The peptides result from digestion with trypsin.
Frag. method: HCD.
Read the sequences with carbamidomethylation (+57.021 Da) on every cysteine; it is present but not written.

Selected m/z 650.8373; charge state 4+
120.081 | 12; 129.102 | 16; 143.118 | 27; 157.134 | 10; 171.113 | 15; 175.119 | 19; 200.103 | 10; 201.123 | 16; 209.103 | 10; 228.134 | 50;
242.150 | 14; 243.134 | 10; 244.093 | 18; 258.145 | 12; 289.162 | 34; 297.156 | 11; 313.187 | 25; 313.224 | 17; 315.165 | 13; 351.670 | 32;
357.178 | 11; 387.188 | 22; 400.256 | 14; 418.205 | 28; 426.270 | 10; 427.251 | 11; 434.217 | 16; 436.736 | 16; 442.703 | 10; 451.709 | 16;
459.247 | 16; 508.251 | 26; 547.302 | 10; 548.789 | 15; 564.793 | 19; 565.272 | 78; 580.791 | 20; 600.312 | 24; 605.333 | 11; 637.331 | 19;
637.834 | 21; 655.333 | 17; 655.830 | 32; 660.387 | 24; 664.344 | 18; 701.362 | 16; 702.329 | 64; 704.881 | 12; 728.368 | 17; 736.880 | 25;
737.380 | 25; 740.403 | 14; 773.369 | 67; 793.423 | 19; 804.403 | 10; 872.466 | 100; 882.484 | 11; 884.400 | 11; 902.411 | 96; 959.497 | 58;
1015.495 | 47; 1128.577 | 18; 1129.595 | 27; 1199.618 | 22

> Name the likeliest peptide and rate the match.
KRM(+15.99)EKDLNELQALIEAHFENR
Assignment confidence: 0.99

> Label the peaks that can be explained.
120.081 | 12 imm. F; 129.102 | 16 ?; 143.118 | 27 ?; 157.134 | 10 ?; 171.113 | 15 ?; 175.119 | 19 y1; 200.103 | 10 QA internal; 201.123 | 16 ?; 209.103 | 10 AH internal; 228.134 | 50 LN internal;
242.150 | 14 LQ internal; 243.134 | 10 EL internal; 244.093 | 18 NE internal; 258.145 | 12 EK internal; 289.162 | 34 y2; 297.156 | 11 ?; 313.187 | 25 LQA internal; 313.224 | 17 ?; 315.165 | 13 ?; 351.670 | 32 y5²⁺;
357.178 | 11 LNE internal; 387.188 | 22 y6²⁺; 400.256 | 14 ?; 418.205 | 28 y3; 426.270 | 10 LQAL internal; 427.251 | 11 ?; 434.217 | 16 ?; 436.736 | 16 ?; 442.703 | 10 y7-H2O²⁺; 451.709 | 16 y7²⁺;
459.247 | 16 b7²⁺; 508.251 | 26 y8²⁺; 547.302 | 10 ?; 548.789 | 15 ?; 564.793 | 19 y9²⁺; 565.272 | 78 y4; 580.791 | 20 b9²⁺; 600.312 | 24 y10²⁺; 605.333 | 11 ?; 637.331 | 19 b10²⁺;
637.834 | 21 b10²⁺ M+1; 655.333 | 17 y11-H2O²⁺; 655.830 | 32 y11-NH3²⁺; 660.387 | 24 ?; 664.344 | 18 y11²⁺; 701.362 | 16 b11²⁺; 702.329 | 64 y5; 704.881 | 12 ?; 728.368 | 17 ?; 736.880 | 25 b12²⁺;
737.380 | 25 b12²⁺ M+1; 740.403 | 14 b6-CH4SO; 773.369 | 67 y6; 793.423 | 19 b13²⁺; 804.403 | 10 b6; 872.466 | 100 ?; 882.484 | 11 ?; 884.400 | 11 y7-H2O; 902.411 | 96 y7; 959.497 | 58 ?;
1015.495 | 47 y8; 1128.577 | 18 y9; 1129.595 | 27 ?; 1199.618 | 22 y10

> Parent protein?
Troponin T, cardiac muscle (TNNT2, P45379), residues 103 to 123.

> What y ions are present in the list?
y1, y2, y3, y4, y5, y6, y7, y8, y9, y10 and y11.